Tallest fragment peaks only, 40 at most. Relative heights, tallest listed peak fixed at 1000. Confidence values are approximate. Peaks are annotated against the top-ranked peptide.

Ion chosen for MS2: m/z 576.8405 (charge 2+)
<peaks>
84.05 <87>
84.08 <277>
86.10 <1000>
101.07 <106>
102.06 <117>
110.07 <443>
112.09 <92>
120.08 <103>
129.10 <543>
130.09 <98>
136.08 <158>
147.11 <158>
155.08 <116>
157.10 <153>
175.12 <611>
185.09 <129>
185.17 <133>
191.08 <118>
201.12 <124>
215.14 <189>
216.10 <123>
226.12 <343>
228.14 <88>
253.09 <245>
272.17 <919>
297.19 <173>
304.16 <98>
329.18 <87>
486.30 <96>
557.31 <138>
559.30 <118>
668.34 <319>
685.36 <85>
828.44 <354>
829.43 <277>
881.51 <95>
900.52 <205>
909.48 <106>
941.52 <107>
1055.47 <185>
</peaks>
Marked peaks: {"175.12": "y1", "272.17": "y2", "881.51": "b8", "329.18": "int. LSQ", "84.05": "Q-NH3 immonium", "84.08": "K-NH3 immonium", "86.10": "L/I immonium", "101.07": "Q immonium", "112.09": "R-NH3 immonium"}
Ranked matches:
- KLSQLPVDPR (0.60)
- other (0.40)
Precursor neutral mass: 1151.666 Da

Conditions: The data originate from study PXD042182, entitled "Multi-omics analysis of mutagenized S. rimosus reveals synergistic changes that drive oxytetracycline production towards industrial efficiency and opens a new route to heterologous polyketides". The specimen is from Streptomyces rimosus subsp. rimosus. The sample was digested using trypsin. Data acquired on Q Exactive HF. Note that fragments of known charge are reported as if singly charged.